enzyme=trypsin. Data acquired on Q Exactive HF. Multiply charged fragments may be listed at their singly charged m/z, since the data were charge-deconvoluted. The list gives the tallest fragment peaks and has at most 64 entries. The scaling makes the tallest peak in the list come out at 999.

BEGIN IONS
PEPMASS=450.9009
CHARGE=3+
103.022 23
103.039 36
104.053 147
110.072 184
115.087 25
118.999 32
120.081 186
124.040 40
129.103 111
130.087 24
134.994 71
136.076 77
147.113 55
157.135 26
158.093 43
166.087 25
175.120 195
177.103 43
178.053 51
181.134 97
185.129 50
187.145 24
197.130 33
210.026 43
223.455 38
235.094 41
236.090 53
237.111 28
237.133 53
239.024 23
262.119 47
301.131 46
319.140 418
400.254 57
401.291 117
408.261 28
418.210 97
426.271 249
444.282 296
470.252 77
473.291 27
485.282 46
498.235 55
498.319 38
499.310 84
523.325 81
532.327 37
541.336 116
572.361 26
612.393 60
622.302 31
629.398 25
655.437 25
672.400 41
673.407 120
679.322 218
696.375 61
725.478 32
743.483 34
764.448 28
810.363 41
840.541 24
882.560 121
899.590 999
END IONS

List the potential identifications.
KTITPMGGFVHY (near certain, 99%)

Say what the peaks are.
104.05 imm M | 110.07 imm H | 120.08 imm F | 136.08 imm Y | 262.12 internal-GGF | 301.13 y2-H2O | 319.14 y2 | 418.21 y3 | 426.27 b4-H2O | 444.28 b4 | 523.33 b5-H2O | 541.34 b5 | 622.30 y5 | 679.32 y6 | 810.36 y7

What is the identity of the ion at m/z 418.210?
It is y3 at m/z 418.210: the last 3 residues (VHY), charge 1+.

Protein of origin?
Large ribosomal subunit protein uL3 (RPL3, P14126, Saccharomyces cerevisiae), residues 303 to 314.

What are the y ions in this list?
y2, y3, y5, y6 and y7.

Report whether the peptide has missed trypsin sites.
Missed cleavages: 1; C-terminal to K1.